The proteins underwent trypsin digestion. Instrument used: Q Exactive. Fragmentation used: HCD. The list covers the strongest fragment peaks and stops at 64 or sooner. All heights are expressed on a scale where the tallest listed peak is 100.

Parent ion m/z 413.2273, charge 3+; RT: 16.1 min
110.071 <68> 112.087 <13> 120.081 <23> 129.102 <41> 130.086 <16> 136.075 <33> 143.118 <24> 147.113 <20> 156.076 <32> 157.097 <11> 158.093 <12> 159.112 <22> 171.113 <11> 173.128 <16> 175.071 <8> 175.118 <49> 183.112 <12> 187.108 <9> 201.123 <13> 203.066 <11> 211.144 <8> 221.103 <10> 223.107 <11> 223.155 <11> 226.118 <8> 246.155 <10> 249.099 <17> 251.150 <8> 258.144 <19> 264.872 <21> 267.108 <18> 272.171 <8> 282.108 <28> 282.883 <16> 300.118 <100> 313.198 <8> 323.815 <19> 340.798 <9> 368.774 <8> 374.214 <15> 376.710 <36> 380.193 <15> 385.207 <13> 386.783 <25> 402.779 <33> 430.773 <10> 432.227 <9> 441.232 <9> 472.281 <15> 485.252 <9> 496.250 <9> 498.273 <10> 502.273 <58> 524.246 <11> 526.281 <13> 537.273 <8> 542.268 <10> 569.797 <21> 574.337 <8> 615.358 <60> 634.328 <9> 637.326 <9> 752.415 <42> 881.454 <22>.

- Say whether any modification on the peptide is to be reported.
  The answer is no.

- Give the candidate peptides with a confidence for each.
  VSGLEHIQQAR (high, 99%)

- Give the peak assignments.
  110.071 imm. H | 615.358 y5 | 502.273 y4 | 175.118 y1 | 752.415 y6 | 376.710 y6²⁺ | 881.454 y7 | 159.112 a2 | 569.797 y10²⁺ | 258.144 SGL internal | 380.193 LEH internal | 374.214 y3 | 112.087 imm. R-NH3 | 526.281 y9²⁺ | 158.093 y1-NH3 | 246.155 y2 | 187.108 b2 | 432.227 y7-H2O²⁺ | 441.232 y7²⁺ | 226.118 b3-H2O

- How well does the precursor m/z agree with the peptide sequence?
  Error +2.1 ppm vs. calculated m/z 413.2264.

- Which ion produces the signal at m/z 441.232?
  The ion at m/z 441.232 is y7²⁺, corresponding to the last 7 residues (EHIQQAR), charge 2+.

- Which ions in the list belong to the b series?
  b2.